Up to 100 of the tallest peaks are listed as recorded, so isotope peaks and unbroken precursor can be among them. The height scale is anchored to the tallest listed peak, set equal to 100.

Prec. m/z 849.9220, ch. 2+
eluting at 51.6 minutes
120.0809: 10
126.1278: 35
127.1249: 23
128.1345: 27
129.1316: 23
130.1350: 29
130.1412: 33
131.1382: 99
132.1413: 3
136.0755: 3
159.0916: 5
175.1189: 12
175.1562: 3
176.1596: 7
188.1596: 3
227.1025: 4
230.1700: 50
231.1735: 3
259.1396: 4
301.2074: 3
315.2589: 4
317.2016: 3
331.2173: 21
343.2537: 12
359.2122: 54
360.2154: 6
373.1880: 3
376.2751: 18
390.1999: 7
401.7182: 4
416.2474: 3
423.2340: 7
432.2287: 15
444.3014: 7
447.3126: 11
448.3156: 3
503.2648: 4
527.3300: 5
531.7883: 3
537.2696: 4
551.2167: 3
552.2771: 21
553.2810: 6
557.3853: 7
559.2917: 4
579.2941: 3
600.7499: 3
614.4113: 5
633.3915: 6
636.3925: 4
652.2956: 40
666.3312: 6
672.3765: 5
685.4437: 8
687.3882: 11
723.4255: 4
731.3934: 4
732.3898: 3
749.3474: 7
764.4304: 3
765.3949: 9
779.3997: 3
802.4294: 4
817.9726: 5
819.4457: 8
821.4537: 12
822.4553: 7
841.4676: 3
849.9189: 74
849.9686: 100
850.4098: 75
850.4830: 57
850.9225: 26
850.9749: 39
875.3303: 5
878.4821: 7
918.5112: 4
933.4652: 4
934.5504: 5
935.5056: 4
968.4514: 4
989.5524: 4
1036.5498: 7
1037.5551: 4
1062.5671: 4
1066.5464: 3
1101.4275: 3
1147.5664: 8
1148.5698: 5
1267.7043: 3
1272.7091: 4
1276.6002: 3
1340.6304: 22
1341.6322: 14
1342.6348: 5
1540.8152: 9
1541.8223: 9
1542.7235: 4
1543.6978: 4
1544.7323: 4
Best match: (tmt)-EPFQAMVDEFTR
Match confidence: 0.99
Other contenders: nothing close
Elemental formula: C73[13C]4H116N17[15N]O23S; Monoisotopic mass: 1697.8286 Da; Error: +0.5 ppm; Bond coverage: 7 of 11; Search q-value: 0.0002; Neutral mass: 1697.829 Da
Peaks accounted for:
m/z 120.08: imm F
m/z 126.13: reporter ion
m/z 127.12: reporter ion
m/z 128.13: reporter ion
m/z 129.13: reporter ion
m/z 130.14: reporter ion
m/z 130.14: reporter ion
m/z 131.14: reporter ion
m/z 132.14: reporter ion 13C
m/z 175.12: y1
m/z 230.17: whole tag
m/z 231.17: whole tag 13C
m/z 259.14: y2-NH3
m/z 331.22: a1
m/z 359.21: b1
m/z 360.22: b1 13C
m/z 373.19: internal PFQ
m/z 423.23: y3
m/z 552.28: y4
m/z 553.28: y4 13C
m/z 731.39: b4
m/z 749.35: y6-NH3
m/z 802.43: b5
m/z 849.92: prec^2+
m/z 933.47: b6
m/z 968.45: y8
m/z 1147.57: b8
m/z 1148.57: b8 13C
m/z 1276.60: b9
m/z 1340.63: y11
m/z 1341.63: y11 13C
m/z 1342.63: y11 13C2

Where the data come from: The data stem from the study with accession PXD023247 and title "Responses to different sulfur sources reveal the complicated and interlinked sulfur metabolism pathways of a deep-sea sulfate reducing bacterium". Biological source: Oceanidesulfovibrio marinus. For digestion, trypsin was used. The fragmentation method was HCD, and the measurements were made on Q Exactive Plus.